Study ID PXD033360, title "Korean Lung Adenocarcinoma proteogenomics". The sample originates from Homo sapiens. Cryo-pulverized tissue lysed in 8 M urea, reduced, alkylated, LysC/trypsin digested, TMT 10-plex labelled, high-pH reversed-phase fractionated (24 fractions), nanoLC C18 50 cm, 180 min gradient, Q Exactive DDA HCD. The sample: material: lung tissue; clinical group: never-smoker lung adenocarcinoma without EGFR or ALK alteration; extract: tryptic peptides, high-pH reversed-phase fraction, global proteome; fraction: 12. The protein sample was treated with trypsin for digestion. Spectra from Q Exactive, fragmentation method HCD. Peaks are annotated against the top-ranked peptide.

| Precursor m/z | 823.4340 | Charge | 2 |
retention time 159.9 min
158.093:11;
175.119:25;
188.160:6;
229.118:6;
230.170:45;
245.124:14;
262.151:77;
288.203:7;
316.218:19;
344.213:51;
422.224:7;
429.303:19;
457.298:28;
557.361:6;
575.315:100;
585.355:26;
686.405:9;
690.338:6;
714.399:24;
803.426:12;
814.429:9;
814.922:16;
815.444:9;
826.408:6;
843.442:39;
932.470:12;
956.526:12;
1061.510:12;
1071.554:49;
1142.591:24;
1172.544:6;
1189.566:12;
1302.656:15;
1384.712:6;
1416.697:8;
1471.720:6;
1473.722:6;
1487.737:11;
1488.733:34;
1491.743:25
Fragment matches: 175.119 y1 +R, 262.151 y2 +S, 575.315 y5 +ALE, 690.338 y6 +D, 803.426 y7 +I, 932.470 y8 +E, 1061.510 y9 +E, 1189.566 y10 +Q, 1302.656 y11 +L, 344.213 b1 +[TMT6plex]-N, 457.298 b2 +L, 585.355 b3 +Q, 714.399 b4 +E, 843.442 b5 +E, 956.526 b6 +I, 1071.554 b7 +D, 1142.591 b8 +A, 1384.712 b10 +LE, 158.093 y1-NH3, 245.124 y2-NH3, 1172.544 y10-NH3, 826.408 b5-NH3, 316.218 a1, 429.303 a2, 557.361 a3, 686.405 a4, 815.444 a5, 814.429 parent-H2O^2+, 814.922 parent-NH3^2+, 229.118 int. ID, 230.170 intact tag
Interpretation: [TMT6plex]-NLQEEIDALESR
Conf.: 99%
Elemental formula: C66[13C]4H117N18[15N]O26; Bonds covered: 10 of 11; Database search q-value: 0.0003; From protein: Prefoldin subunit 4 (PFDN4, Q9NQP4); Residues: 93-104; Species: Homo sapiens